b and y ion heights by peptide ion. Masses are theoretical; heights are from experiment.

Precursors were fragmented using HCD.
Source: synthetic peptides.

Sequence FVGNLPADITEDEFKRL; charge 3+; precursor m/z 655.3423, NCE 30
132.1019|3 y1
247.1441|15 b2
288.2030|3 y2
304.1656|3 b3
404.2216|1 y6^2
418.2085|4 b4
519.2667|1 y8^2
531.2925|4 b5
563.3664|2 y4
575.8088|3 y9^2
633.3223|6 y10^2
668.8408|5 y11^2
692.4090|6 y5
717.3672|100 y12^2
773.9092|12 y13^2
807.4359|5 y6
859.4414|37 y15^2
908.9756|3 y16^2
936.4785|6 y7
1037.5262|15 y8
1150.6102|6 y9
1265.6372|5 y10
1336.6743|4 y11
1433.7271|15 y12

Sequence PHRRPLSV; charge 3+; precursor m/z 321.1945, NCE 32
118.0863|63 y1
205.1183|31 y2
235.1190|41 b2
274.1642|39 b4^2
322.6906|52 b5^2
364.2323|15 y6^2
379.2326|80 b6^2
422.7487|31 b7^2
432.7617|100 y7^2
547.3212|15 b4
571.3562|9 y5
644.3740|15 b5

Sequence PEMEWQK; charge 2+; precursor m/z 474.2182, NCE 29
147.1128|31 y1
227.1026|81 b2
275.1714|23 y2
358.1431|19 b3
461.2507|41 y3
487.1857|37 b4
590.2933|23 y4
673.2650|13 b5
721.3338|100 y5
801.3236|6 b6
850.3763|94 y6

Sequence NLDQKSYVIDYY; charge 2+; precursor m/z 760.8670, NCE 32
182.0812|89 y1
228.1343|82 b2
343.1612|13 b3
345.1445|100 y2
471.2198|33 b4
599.3148|19 b5
686.3468|49 b6
849.4101|65 b7
948.4785|75 b8
1061.5626|18 b9
1176.5895|69 b10

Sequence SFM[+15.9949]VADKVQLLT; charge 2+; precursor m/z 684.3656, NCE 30
120.0655|30 y1
233.1496|66 y2
235.1077|37 b2
346.2336|4 y3
382.1431|100 b3
447.7231|14 b8^2
474.2922|3 y4
481.2115|37 b4
493.7977|4 y9^2
511.7524|74 b9^2
552.2487|25 b5
567.3154|9 y10^2
568.2944|27 b10^2
624.8365|5 b11^2
667.2756|21 b6
701.4556|5 y6
795.3705|14 b7
816.4825|18 y7
887.5197|36 y8
894.4390|48 b8
986.5881|22 y9
1022.4976|98 b9
1133.6234|9 y10
1135.5817|79 b10